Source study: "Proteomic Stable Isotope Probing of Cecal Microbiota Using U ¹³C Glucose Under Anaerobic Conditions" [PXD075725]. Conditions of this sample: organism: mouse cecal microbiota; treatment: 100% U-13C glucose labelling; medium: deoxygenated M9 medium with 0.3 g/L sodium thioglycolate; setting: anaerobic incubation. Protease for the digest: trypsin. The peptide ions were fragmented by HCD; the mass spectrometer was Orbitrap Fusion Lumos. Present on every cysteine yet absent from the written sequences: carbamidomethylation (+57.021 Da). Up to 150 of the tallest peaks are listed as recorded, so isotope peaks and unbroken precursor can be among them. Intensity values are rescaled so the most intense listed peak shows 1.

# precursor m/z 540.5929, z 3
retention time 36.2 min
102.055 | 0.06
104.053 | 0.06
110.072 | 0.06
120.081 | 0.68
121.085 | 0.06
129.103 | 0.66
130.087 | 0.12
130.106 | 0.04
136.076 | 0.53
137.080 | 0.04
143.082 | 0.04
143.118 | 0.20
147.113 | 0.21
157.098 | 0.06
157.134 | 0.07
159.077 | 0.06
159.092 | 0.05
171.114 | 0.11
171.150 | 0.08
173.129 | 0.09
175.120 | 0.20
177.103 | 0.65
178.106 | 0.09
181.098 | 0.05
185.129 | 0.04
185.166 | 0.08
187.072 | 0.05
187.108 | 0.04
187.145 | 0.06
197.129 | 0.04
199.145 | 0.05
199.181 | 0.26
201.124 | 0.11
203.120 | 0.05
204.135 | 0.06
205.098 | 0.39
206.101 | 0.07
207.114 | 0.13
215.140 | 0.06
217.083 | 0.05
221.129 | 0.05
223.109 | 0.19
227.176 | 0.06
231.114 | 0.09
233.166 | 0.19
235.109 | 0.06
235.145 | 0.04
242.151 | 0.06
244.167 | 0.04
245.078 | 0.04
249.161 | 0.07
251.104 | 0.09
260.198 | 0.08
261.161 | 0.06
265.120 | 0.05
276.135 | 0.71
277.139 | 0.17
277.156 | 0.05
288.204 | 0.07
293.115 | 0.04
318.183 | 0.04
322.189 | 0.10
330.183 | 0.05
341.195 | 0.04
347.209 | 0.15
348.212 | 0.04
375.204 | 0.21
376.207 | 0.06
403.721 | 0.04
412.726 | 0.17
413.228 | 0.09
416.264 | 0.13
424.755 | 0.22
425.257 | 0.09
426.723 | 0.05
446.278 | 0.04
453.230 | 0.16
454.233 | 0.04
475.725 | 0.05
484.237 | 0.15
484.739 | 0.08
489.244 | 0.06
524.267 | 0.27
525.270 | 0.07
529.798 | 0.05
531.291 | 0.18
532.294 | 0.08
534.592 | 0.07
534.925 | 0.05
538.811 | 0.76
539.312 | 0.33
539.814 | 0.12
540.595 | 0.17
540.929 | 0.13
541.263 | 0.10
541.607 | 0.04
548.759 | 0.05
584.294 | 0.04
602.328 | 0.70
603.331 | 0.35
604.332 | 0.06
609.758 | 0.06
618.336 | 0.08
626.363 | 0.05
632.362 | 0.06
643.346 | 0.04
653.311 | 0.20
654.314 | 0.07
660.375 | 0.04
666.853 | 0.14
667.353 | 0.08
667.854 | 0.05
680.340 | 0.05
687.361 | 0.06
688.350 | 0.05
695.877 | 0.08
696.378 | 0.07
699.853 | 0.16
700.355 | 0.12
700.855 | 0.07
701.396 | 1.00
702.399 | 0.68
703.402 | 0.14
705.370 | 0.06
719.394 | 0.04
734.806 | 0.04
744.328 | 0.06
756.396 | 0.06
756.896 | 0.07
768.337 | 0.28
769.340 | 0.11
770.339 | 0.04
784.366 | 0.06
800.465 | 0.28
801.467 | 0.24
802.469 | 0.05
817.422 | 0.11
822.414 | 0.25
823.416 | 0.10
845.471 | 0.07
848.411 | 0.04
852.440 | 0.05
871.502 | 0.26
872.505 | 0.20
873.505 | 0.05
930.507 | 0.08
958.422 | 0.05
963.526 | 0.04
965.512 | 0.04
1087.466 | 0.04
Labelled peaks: E immonium (102.055), M immonium (104.053), F immonium (120.081), F immonium isotope (121.085), y1 (175.120), y2 (322.189), b7^2+ (426.723), y3 (453.230), y3 isotope (454.233), b8-17^2+ (475.725), b8^2+ (484.237), b8^2+ isotope (484.739), y4 (524.267), y4 isotope (525.270), prec-18^3+ (534.592), prec-18^3+ isotope (534.925), prec^3+ (540.595), prec^3+ isotope (540.929), prec^3+ 2nd isotope (541.263), b9^2+ (548.759), b5 (618.336), y5 (653.311), y5 isotope (654.314), b6-18 (687.361), b6-17 (688.350), b6 (705.370), y6 (768.337), y6 isotope (769.340), y6 2nd isotope (770.339), b7 (852.440)
Best candidate: KRFGESFDEAMFR
Chance of being right: 0.99
Modifications: none | Theoretical neutral mass: 1618.7562 Da | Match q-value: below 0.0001 | Precursor neutral mass: 1618.757 Da | Order not shown by the fragments: K1-E5